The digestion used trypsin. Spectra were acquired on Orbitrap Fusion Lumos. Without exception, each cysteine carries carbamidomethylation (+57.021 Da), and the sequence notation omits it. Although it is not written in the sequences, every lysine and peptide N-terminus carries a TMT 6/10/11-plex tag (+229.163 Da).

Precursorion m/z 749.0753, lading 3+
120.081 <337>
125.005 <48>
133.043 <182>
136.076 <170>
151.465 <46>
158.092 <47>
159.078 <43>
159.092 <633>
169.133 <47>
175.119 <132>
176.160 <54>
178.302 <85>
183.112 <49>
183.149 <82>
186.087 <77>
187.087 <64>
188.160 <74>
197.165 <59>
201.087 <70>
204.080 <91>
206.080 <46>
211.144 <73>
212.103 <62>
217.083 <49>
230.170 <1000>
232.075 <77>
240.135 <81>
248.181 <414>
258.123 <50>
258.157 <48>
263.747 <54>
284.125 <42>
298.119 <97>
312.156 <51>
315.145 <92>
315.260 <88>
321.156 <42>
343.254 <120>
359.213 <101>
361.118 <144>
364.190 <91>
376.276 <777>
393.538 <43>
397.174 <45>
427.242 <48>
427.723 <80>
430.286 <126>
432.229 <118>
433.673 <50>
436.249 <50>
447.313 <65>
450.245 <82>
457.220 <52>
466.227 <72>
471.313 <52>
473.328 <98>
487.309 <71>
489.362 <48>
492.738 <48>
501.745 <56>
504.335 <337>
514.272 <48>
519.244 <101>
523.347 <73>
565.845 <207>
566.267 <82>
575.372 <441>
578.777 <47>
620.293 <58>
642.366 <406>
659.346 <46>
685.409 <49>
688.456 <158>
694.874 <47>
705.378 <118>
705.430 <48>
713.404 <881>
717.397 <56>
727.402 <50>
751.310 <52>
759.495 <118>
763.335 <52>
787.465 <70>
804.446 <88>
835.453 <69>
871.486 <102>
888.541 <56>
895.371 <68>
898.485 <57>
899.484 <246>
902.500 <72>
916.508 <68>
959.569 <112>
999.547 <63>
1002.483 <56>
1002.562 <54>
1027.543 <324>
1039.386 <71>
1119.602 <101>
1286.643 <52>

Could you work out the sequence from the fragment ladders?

The precursor sits at m/z 749.0753 with charge 3+, so the neutral mass is 2244.204 Da.

y series (read from the C-terminus; start 19.018, water plus a proton):
y1 376.276: +357.258 = K(+229.16)
y2 504.335: +128.059 = Q
y3 575.372: +71.037 = A
y4 688.456: +113.084 = L/I
y5 759.495: +71.039 = A
y6 888.541: +129.046 = E
y7 959.569: +71.028 = A
y8 1119.602: +160.033 = C(+57.02)
From: last y ion; to: whole peptide (MH+); difference: 1125.61 = a stretch of undetermined residues

Reading the b ions from the N-terminus, with a proton (1.007) as the start:
b1 343.254: +342.247 = L/I with the terminal +229.16
b2 430.286: +87.032 = S
b4 642.366: +212.080 = a gap that may be D + P (this step gives no order)
b5 713.404: +71.038 = A
b6 899.484: +186.080 = W
b7 1027.543: +128.059 = Q
b9 1286.643: +259.100 = a gap that may be C(+57.02) + V, or M + Q (this step gives no order)

b 1027.543 plus y 1119.602 differs from the neutral mass plus two protons by 99.07 = V

Sequence with mass gaps: LS(212.080 Da)AWQVCAEALAQK. Read L as L or I.

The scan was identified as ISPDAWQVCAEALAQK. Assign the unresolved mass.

212.080 Da is PD, whose residues add up to 212.080.
Calculated mass 2244.198 Da; observed 2244.204 Da.

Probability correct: 99%
Explained peaks:
y1	376.276
y2	504.335
y3	575.372
y4	688.456
y5	759.495
y6	888.541
y7	959.569
y8	1119.602
b1	343.254
b2	430.286
b4	642.366
b5	713.404
b6	899.484
b7	1027.543
b9	1286.643
y2-17	487.309
a1	315.260
a5	685.409
a6	871.486
a7	999.547
internal AE	201.087
internal CA-28	204.080
internal CA	232.075
internal AW	258.123
internal PDA	284.125
internal WQ	315.145
internal CAE	361.118
imm C(cam)	133.043
imm W	159.092
intact tag	230.170